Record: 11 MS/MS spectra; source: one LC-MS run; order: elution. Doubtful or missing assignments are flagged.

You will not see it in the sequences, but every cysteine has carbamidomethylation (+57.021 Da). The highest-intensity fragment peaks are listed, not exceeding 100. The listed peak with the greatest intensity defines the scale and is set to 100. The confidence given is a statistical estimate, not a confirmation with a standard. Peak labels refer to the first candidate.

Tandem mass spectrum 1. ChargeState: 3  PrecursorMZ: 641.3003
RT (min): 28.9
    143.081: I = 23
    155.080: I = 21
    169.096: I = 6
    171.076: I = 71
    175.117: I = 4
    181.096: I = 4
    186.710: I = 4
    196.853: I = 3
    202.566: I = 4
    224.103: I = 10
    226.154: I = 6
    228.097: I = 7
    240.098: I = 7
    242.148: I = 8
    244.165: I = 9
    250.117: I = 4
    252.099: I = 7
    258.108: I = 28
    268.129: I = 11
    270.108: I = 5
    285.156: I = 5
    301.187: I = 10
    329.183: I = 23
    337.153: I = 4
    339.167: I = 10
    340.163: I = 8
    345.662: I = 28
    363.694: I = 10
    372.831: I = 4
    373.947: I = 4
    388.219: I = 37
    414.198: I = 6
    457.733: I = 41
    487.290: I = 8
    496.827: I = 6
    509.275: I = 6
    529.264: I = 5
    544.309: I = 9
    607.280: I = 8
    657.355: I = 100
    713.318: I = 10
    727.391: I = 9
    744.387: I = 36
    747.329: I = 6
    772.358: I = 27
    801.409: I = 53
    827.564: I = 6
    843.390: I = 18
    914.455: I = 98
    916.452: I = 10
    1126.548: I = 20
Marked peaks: y2 = 244.165, y3 = 301.187, y4 = 388.219, y5 = 487.290, y6 = 544.309, y7 = 657.355, y7(2+) = 329.183, y8 = 744.387, y9 = 801.409, y10 = 914.455, y10(2+) = 457.733, b3 = 270.108, y2-H2O = 226.154, y8-H2O(2+) = 363.694, b3-H2O = 252.099, P(ox)G-CO internal = 143.081, GP internal = 155.080, PA internal = 169.096, P(ox)G internal = 171.076, P(ox)GS-H2O internal = 240.098, P(ox)GS internal = 258.108, GPP(ox) internal = 268.129, P(ox)GPA internal = 339.167, PAGN internal = 340.163, P(ox)GVSG internal = 414.198
Call: DGPP(ox)GPAGNTGAP(ox)GSP(ox)GVSGPK
Reliability: unlikely, 30%

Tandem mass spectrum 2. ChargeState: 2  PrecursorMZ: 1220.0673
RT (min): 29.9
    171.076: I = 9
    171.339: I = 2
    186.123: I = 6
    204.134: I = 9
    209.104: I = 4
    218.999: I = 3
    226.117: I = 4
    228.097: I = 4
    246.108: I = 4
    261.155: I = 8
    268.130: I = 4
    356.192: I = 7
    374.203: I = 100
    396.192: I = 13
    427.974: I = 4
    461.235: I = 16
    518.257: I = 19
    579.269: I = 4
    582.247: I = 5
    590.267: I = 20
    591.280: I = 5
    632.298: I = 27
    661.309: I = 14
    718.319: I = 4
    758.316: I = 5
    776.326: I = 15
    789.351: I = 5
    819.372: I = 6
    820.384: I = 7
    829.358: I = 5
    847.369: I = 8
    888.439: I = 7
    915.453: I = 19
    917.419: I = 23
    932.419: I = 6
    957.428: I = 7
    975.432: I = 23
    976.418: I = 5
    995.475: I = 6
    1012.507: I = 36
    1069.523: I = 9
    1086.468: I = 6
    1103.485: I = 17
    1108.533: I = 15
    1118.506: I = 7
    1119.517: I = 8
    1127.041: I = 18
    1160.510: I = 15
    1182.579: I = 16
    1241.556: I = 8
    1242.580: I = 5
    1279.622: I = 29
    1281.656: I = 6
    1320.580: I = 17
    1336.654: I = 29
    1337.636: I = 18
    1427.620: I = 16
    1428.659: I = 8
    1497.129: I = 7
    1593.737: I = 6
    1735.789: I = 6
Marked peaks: y2 = 204.134, y3 = 261.155, y4 = 374.203, y5 = 461.235, y6 = 518.257, y7 = 632.298, y10 = 915.453, y11 = 1012.507, y12 = 1069.523, y13 = 1182.579, y14 = 1279.622, y15 = 1336.654, y25(2+) = 1127.041, b6 = 582.247, b8 = 776.326, b9 = 847.369, b11 = 975.432, b12 = 1103.485, b13 = 1160.510, b16 = 1427.620, b18(2+) = 819.372, b25(2+) = 1118.506, y2-H2O = 186.123, y4-H2O = 356.192, y11-NH3 = 995.475, b8-H2O = 758.316, b9-H2O = 829.358, b11-H2O = 957.428, b12-NH3 = 1086.468, P(ox)G internal = 171.076, HA internal = 209.104, PQ internal = 226.117, P(ox)GG internal = 228.097, P(ox)GP internal = 268.130, P(ox)GPQGH internal = 590.267
Call: GEP(ox)GPQGHAGAQGPP(ox)GPP(ox)GINGSP(ox)GGK
Reliability: likely, 65%

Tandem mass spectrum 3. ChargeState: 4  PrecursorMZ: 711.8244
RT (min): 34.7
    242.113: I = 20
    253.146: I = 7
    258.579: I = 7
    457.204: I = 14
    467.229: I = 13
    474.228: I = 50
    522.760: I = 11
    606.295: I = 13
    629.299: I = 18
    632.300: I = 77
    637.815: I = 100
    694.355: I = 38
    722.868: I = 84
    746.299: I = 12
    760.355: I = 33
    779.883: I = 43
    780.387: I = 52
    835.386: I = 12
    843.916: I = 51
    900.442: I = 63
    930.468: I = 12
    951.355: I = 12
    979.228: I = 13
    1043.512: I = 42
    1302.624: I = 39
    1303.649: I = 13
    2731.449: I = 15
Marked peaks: y13(2+) = 637.815, y14(2+) = 694.355, y15(2+) = 722.868, y16(2+) = 779.883, y18(2+) = 843.916, y19(2+) = 900.442, b8 = 746.299, y13-NH3(2+) = 629.299, P(ox)GA internal = 242.113, y16(2+) M+1 = 780.387
Call: GEDGKDGSP(ox)GEP(ox)GANGLP(ox)GAAGERGAP(ox)GFR
Reliability: unlikely, 35%

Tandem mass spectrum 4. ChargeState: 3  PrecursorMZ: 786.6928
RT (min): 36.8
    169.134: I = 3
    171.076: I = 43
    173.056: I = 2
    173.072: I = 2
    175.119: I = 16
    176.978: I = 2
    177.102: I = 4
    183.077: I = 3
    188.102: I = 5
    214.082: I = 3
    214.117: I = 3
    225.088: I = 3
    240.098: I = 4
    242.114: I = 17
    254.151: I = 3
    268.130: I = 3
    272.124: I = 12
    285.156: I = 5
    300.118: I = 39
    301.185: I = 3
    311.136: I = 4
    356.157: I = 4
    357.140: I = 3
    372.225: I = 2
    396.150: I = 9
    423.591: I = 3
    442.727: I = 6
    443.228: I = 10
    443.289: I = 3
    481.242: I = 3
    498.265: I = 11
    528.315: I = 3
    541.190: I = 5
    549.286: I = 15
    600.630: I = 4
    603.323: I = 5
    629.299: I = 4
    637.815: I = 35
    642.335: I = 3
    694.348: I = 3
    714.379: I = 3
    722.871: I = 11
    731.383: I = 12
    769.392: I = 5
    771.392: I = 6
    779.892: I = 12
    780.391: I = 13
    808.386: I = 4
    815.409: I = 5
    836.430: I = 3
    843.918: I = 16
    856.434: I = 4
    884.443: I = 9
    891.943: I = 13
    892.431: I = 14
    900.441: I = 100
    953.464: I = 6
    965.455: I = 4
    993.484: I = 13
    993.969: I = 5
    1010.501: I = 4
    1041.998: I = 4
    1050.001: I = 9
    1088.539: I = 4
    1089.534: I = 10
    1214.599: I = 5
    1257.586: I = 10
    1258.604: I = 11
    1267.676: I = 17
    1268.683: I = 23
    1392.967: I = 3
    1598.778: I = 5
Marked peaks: y1 = 175.119, y13(2+) = 637.815, y14(2+) = 694.348, y15(2+) = 722.871, y16(2+) = 779.892, y17(2+) = 815.409, y18(2+) = 843.918, y19(2+) = 900.441, y21(2+) = 993.484, y22(2+) = 1050.001, b2 = 173.056, y13-NH3 = 1257.586, y13-NH3(2+) = 629.299, b6-H2O = 541.190, P(ox)GA internal = 242.114, NGL internal = 285.156, P(ox)GE internal = 300.118, P(ox)GAN internal = 356.157, GEP(ox)G internal = 357.140, y16(2+) M+1 = 780.391
Call: DGSP(ox)GEP(ox)GANGLP(ox)GAAGERGAP(ox)GFR
Reliability: possible, 40%

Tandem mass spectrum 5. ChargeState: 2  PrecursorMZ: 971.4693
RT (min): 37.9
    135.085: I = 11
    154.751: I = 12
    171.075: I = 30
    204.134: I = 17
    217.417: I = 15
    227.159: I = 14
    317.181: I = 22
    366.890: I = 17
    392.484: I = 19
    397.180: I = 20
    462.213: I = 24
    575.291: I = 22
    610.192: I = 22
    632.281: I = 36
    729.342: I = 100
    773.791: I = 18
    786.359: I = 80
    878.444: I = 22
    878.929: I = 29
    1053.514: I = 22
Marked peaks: y2 = 204.134, y4 = 462.213, y6 = 632.281, y7 = 729.342, y8 = 786.359, y11 = 1053.514, y18(2+) = 878.444, P(ox)G internal = 171.075, P(ox)GPHGI internal = 575.291
Call: GEP(ox)GPHGIQGPIGPP(ox)GEEGK
Reliability: unlikely, 35%

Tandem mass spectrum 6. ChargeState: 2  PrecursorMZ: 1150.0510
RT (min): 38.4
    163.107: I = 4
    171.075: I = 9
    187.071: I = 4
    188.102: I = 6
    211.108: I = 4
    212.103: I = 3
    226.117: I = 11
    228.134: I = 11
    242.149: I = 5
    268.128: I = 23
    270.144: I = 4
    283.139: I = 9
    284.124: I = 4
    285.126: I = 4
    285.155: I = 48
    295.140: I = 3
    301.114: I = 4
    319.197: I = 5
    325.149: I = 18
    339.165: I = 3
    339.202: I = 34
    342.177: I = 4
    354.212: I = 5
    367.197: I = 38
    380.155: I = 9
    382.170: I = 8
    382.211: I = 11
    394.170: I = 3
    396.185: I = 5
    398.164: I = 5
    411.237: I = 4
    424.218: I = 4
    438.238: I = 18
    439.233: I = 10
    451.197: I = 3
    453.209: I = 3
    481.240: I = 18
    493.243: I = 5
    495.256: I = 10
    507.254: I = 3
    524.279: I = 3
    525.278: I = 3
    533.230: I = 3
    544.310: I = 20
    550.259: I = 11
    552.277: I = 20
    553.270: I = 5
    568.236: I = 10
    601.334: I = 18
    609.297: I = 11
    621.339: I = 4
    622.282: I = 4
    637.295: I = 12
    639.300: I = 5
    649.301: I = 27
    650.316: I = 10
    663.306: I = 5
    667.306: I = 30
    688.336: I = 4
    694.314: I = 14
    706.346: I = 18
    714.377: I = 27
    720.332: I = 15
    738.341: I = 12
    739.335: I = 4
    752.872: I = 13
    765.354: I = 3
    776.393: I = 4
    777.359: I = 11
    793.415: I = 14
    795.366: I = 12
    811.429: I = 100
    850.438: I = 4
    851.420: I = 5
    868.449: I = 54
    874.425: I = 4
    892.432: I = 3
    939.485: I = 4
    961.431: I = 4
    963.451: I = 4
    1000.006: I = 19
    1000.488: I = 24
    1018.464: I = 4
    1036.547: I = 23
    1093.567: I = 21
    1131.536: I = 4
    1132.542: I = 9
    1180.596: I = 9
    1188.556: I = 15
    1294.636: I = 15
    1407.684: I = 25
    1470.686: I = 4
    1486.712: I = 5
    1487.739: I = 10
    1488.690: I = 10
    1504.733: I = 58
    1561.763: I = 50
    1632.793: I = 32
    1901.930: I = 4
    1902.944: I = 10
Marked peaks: -
Call: no peptide assigned

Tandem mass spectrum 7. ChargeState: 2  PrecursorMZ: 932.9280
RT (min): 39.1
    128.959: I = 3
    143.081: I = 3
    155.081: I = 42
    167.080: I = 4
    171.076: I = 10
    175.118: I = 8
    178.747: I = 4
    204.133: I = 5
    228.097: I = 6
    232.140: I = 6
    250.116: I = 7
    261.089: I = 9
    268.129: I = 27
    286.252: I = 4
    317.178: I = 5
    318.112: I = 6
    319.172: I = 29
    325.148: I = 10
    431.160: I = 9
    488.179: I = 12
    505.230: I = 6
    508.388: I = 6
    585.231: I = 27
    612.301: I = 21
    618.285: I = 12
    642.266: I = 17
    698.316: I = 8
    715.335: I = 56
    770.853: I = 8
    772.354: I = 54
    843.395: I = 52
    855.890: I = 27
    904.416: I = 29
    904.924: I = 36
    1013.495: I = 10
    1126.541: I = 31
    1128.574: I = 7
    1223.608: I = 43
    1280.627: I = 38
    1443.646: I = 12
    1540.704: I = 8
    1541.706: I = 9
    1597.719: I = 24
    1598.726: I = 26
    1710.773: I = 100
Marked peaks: y1 = 175.118, y2 = 232.140, y3 = 319.172, y5 = 505.230, y6 = 618.285, y7 = 715.335, y8 = 772.354, y9 = 843.395, y11 = 1013.495, y12 = 1126.541, y13 = 1223.608, y13(2+) = 612.301, y14 = 1280.627, y16 = 1540.704, y16(2+) = 770.853, y17 = 1597.719, y18 = 1710.773, y18(2+) = 855.890, y19(2+) = 904.416, b2 = 155.081, b3 = 268.129, b4 = 325.148, b6 = 585.231, y7-NH3 = 698.316, b3-H2O = 250.116, P(ox)G-CO internal = 143.081, P(ox)G internal = 171.076, P(ox)M(ox) internal = 261.089, GP(ox)M(ox) internal = 318.112, P(ox)GP(ox)M(ox) internal = 431.160, P(ox)GP(ox)M(ox)G internal = 488.179, y19(2+) M+1 = 904.924, y16 M+1 = 1541.706, y17 M+1 = 1598.726
Call: GPP(ox)GP(ox)M(ox)GPP(ox)GLAGPP(ox)GESGR
Reliability: probable, 90%
Protein match: Collagen alpha-1(I) chain (COL1A1, P02452); Taxon: Homo sapiens

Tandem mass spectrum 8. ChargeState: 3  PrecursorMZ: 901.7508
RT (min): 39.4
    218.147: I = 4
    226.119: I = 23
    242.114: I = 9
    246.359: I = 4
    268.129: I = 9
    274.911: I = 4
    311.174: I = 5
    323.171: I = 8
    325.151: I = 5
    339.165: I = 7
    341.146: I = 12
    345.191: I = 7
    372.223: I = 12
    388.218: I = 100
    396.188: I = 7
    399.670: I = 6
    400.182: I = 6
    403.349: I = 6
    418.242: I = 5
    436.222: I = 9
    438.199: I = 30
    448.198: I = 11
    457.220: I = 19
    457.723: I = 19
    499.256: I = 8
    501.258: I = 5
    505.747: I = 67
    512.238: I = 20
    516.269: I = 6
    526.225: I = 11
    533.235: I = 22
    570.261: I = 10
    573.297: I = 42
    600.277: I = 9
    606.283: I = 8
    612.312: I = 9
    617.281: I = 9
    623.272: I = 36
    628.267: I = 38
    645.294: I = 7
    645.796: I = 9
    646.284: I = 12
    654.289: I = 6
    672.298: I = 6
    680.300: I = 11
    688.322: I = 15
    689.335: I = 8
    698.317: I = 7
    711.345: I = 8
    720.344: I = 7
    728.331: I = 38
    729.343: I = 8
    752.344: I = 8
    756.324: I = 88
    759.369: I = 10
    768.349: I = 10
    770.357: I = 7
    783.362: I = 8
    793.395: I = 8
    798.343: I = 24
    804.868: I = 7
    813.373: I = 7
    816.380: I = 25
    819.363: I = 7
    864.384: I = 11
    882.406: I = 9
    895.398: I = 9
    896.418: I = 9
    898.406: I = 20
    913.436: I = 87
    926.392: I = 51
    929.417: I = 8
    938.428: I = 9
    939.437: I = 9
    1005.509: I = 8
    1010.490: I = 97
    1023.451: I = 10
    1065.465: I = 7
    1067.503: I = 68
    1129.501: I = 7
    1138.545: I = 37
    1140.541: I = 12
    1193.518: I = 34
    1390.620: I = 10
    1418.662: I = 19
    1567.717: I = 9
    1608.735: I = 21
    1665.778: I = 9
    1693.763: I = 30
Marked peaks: y2 = 218.147, y4 = 388.218, y5 = 516.269, y6 = 573.297, y7 = 688.322, y8 = 759.369, y9 = 816.380, y10 = 913.436, y10(2+) = 457.220, y11 = 1010.490, y11(2+) = 505.747, y12 = 1067.503, y13 = 1138.545, b3 = 242.114, b6 = 570.261, b8 = 756.324, b10 = 926.392, b11 = 1023.451, b13 = 1193.518, b14(2+) = 645.796, b17(2+) = 783.362, b19 = 1693.763, y5-NH3 = 499.256, y9-NH3(2+) = 400.182, y10-NH3 = 896.418, b15-H2O(2+) = 672.298, a8 = 728.331, GPA internal = 226.119, P(ox)GP internal = 268.129, AGPP internal = 323.171, GPP(ox)G internal = 325.151, P(ox)GPA internal = 339.165, PGAD internal = 341.146, P(ox)GPAG internal = 396.188, P(ox)GPP(ox)G internal = 438.199, PGADGQ internal = 526.225, P(ox)GDRGE internal = 628.267, y10(2+) M+1 = 457.723
Call: GAP(ox)GDRGEP(ox)GPP(ox)GPAGFAGPPGADGQP(ox)GAK
Reliability: likely, 65%

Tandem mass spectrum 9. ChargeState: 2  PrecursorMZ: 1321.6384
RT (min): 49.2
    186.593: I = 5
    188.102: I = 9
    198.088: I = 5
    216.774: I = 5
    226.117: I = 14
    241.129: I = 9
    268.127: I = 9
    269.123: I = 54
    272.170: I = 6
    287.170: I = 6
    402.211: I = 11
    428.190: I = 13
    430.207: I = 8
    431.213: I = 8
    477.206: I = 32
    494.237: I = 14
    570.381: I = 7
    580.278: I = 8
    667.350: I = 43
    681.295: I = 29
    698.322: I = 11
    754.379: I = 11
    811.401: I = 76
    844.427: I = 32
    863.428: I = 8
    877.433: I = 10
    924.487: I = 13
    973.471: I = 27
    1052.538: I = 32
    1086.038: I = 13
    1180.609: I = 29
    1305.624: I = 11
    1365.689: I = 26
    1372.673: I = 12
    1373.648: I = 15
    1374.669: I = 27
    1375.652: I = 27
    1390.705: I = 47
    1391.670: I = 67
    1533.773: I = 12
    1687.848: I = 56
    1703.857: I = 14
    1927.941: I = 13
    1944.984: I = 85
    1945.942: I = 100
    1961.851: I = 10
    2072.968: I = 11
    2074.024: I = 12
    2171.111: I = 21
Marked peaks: y2 = 272.170, y7 = 667.350, y8 = 754.379, y9 = 811.401, y10 = 924.487, y12 = 1052.538, y13 = 1180.609, y15 = 1365.689, y17 = 1533.773, y19 = 1687.848, y19(2+) = 844.427, b8 = 698.322, y22-NH3 = 1927.941, b8-NH3 = 681.295, PGA internal = 226.117, P(ox)GP internal = 268.127, PGN internal = 269.123, PGNPGA internal = 494.237
Call: GFPGNPGAP(ox)GSPGPAGQQGAIGSP(ox)GPAGPR
Reliability: unlikely, 35%

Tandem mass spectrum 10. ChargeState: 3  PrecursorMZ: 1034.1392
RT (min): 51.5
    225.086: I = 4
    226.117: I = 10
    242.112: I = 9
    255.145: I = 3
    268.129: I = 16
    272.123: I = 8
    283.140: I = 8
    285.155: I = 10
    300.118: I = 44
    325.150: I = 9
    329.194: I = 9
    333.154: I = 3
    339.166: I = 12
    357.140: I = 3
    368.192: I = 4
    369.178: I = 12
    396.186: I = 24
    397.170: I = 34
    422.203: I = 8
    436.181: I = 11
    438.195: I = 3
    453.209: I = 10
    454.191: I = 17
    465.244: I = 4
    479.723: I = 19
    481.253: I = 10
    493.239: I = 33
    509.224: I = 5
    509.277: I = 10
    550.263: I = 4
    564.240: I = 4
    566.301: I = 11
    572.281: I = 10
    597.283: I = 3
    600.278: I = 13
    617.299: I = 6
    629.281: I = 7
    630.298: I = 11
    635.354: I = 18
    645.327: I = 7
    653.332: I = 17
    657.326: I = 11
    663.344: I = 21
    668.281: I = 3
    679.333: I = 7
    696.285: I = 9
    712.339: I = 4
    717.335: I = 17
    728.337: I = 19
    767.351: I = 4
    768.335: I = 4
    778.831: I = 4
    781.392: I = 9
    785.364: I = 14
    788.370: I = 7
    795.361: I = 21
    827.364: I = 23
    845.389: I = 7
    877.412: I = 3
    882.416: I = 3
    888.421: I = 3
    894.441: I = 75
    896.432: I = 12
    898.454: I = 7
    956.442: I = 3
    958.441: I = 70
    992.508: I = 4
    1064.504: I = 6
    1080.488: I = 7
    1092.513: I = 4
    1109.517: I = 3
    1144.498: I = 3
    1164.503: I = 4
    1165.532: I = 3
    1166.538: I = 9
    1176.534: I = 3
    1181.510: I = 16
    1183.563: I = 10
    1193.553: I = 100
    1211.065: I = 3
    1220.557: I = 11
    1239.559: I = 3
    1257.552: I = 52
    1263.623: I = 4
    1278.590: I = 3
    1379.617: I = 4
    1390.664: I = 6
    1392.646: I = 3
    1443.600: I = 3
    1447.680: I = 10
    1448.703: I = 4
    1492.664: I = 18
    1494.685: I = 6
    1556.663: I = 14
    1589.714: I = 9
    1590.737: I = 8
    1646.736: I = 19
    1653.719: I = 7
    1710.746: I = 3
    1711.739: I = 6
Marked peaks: y3 = 329.194, y6 = 630.298, y7 = 717.335, y8 = 788.370, y9 = 845.389, y10 = 958.441, y10(2+) = 479.723, y12 = 1144.498, y13 = 1257.552, y13(2+) = 629.281, y15 = 1443.600, y16 = 1556.663, y16(2+) = 778.831, y17 = 1653.719, y17(2+) = 827.364, y18 = 1710.746, b8 = 663.344, b15 = 1390.664, b16 = 1447.680, y2-NH3 = 255.145, y6-CH4SO = 566.301, y7-CH4SO = 653.332, y9-CH4SO = 781.392, y10-CH4SO = 894.441, y12-NH3(2+) = 564.240, y13-CH4SO = 1193.553, y13-H2O = 1239.559, y13-CH4SO(2+) = 597.283, y15-CH4SO = 1379.617, y16-CH4SO = 1492.664, y17-CH4SO = 1589.714, y17-CH4SO(2+) = 795.361, y18-CH4SO = 1646.736, b8-H2O = 645.327, a8 = 635.354, PGA internal = 226.117, GAP(ox) internal = 242.112, P(ox)GP internal = 268.129, GPQ internal = 283.140, P(ox)GE internal = 300.118, GPP(ox)G internal = 325.150, QGF internal = 333.154, PGAP(ox) internal = 339.166, GEP(ox)G internal = 357.140, P(ox)GPQ internal = 396.186, PP(ox)GE internal = 397.170, P(ox)GPPG internal = 422.203, P(ox)GPQG internal = 453.209, P(ox)GPPGA internal = 493.239, P(ox)GPQGF internal = 600.278, y18 M+1 = 1711.739
Call: GLP(ox)GPPGAP(ox)GPQGFQGPP(ox)GEP(ox)GEP(ox)GASGPM(ox)GPR
Reliability: unlikely, 20%
Close rivals: GLP(ox)GPPGAP(ox)GPQGFQGPP(ox)GEP(ox)GEP(ox)GASGP(ox)MGPR [unlikely, 10%]; GLPGPP(ox)GAP(ox)GPQGFQGPP(ox)GEP(ox)GEP(ox)GASGP(ox)MGPR [unlikely, 10%]
These differ only in where the modification sits.

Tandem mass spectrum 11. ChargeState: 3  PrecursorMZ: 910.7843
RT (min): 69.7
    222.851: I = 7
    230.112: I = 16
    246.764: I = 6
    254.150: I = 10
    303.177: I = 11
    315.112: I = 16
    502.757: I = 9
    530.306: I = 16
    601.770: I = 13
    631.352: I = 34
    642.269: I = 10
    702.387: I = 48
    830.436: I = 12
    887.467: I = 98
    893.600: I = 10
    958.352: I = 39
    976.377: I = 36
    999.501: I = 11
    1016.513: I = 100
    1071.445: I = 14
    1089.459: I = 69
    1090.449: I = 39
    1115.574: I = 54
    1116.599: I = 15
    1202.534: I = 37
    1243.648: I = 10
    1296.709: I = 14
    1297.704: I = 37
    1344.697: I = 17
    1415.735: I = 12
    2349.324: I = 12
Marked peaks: y2 = 303.177, y4 = 530.306, y5 = 631.352, y6 = 702.387, y7 = 830.436, y8 = 887.467, y9 = 1016.513, y10 = 1115.574, y11 = 1243.648, y12 = 1344.697, y13 = 1415.735, b3 = 315.112, b10 = 976.377, b11 = 1089.459, b12 = 1202.534, y9-NH3 = 999.501, b10-H2O = 958.352, b11-H2O = 1071.445, TQ internal = 230.112, PGV internal = 254.150
Call: CPGVSGEDSSLLLATQVEGQATNLQR
Reliability: confident, 99%
Protein match: Junction plakoglobin (JUP, P14923); Taxon: Homo sapiens; Peptide ends: one end was not made by the enzyme

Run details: The sample originates from Homo sapiens. Conditions of this sample: material: skin, forearm (sun-exposed); extract: insoluble ECM fraction (CNBr digest). The digesting enzyme was trypsin. The mass spectrometer used was LTQ Orbitrap Velos, with HCD as the fragmentation method.